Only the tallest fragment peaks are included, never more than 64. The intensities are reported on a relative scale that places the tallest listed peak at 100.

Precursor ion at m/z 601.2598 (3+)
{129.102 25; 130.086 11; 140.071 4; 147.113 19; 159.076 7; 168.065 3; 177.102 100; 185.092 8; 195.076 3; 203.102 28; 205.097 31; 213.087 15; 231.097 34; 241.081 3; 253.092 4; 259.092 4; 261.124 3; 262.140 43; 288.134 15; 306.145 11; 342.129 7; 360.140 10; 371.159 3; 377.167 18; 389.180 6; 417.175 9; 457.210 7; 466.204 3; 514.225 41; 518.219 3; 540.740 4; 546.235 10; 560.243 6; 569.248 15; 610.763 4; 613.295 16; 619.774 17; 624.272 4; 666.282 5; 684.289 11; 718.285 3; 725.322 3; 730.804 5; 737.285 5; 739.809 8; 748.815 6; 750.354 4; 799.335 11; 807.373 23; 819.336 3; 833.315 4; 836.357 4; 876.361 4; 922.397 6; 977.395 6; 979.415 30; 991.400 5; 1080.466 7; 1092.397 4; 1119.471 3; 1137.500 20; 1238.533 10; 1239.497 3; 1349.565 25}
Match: GFTEETGTGDGHVHDDK (prob. 99%)
Formula: C74H108N22O31 | Mass error: +1.4 ppm | Matched intensity: 86% | Source protein: Uncharacterized protein (SMACR_02628, A0A8S9A0D0) | Organism: Sordaria macrospora | Measured neutral mass: 1800.758 Da
Annotation: y1-H2O (129.102), y1-NH3 (130.086), y1 (147.113), int(TG) (159.076), a2 (177.102), int(TE-CO) (203.102), b2 (205.097), int(TE-H2O) (213.087), int(TE) (231.097), int(EE-H2O) (241.081), int(HD) (253.092), int(EE) (259.092), y2 (262.140), b3-H2O (288.134), b3 (306.145), y3-NH3 (360.140), y3 (377.167), b4-H2O (417.175), y4 (514.225), y10²⁺ (540.740), y11-H2O²⁺ (560.243), y11²⁺ (569.248), y12-H2O²⁺ (610.763), y5 (613.295), y12²⁺ (619.774), y13²⁺ (684.289), y14-H2O²⁺ (739.809), y14²⁺ (748.815), y6 (750.354), y15²⁺ (799.335), y7 (807.373), b16-H2O²⁺ (819.336), y8 (922.397), b10-H2O (977.395), y9 (979.415), y10 (1080.466), y11-H2O (1119.471), y11 (1137.500), y12 (1238.533), y13-H2O (1349.565)

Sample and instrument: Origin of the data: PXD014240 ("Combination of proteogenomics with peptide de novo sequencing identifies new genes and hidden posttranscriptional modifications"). Biological source: Sordaria macrospora. Proteins were proteolysed with trypsin.